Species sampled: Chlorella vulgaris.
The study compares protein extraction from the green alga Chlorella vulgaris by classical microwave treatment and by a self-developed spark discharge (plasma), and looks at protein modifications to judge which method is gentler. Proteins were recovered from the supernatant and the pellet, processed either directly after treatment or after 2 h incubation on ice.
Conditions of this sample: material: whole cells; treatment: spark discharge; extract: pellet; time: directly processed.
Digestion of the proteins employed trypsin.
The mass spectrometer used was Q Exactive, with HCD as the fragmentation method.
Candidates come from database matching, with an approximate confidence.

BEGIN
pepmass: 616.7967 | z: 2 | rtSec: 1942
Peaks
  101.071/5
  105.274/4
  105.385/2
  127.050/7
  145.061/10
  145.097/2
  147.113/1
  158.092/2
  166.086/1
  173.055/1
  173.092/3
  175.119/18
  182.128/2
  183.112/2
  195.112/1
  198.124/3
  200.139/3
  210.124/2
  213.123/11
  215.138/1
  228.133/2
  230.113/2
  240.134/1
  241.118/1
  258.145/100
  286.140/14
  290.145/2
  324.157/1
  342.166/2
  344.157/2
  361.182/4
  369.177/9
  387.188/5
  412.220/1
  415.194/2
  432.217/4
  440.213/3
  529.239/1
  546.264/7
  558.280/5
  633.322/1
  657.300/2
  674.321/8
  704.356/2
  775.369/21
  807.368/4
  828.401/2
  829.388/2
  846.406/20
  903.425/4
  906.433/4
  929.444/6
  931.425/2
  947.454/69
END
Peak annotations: 175.12: y1 +R, 290.15: y2 +D, 361.18: y3 +A, 432.22: y4 +A, 546.26: y5 +N, 674.32: y6 +Q, 775.37: y7 +T, 846.41: y8 +A, 947.45: y9 +T, 173.06: b1 +[+57.0215]-D, 286.14: b2 +I, 387.19: b3 +T, 158.09: y1-NH3, 344.16: y3-NH3, 415.19: y4-NH3, 529.24: y5-NH3, 657.30: y6-NH3, 828.40: y8-H2O, 929.44: y9-H2O, 369.18: b3-H2O, 440.21: b4-H2O, 145.06: a1, 258.15: a2, 145.10: int TA-CO, 173.09: int TA, 215.14: int IT, 230.11: int TQ, 101.07: imm Q
Top candidate: [+57.0215]-DITATQNAADR (prob. 0.80) or D[+57.0215]ITATQNAADR (prob. 0.10)
Localization is not certain.
Protein match: Antifreeze protein (D9Q98_007843, A0A9D4THP8); Protein's organism: Chlorella vulgaris